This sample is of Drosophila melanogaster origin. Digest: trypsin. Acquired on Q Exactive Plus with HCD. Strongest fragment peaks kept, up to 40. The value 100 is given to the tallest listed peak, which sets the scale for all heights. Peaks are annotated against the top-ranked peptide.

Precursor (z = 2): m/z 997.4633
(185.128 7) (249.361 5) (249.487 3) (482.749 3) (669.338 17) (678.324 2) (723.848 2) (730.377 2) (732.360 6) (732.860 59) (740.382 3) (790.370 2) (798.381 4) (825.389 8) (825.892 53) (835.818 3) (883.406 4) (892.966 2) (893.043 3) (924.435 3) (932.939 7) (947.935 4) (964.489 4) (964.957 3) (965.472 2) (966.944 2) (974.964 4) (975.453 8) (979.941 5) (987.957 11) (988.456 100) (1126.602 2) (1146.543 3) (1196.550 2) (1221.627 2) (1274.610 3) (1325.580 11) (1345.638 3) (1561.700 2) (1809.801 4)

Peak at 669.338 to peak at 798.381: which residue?
They sit 129.043 apart, and that matches glutamate (E) (residue mass 129.043).

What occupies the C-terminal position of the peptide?
The residue is arginine (R).

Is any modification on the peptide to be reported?
Yes, namely a heavy SILAC label on R11 and a heavy SILAC label on R17.

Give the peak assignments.
* 185.13 = y1 +R(+10)
* 669.34 = y5
* 798.38 = y6 +E
* 964.49 = y7 +R(+10)
* 732.86 = y12++
* 790.37 = y13++ +D
* 825.89 = y14++ +A
* 883.41 = y15++ +D
* 932.94 = y16++ +V
* 1196.55 = b11
* 1325.58 = b12 +E
* 1809.80 = b16
* 1274.61 = y10-H2O
* 723.85 = y12-H2O++
* 924.44 = y16-NH3++
* 988.46 = precursor-H2O++

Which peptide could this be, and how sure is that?
EVDADTAQAER(+10)EPQQMR(+10)
Conf.: near certain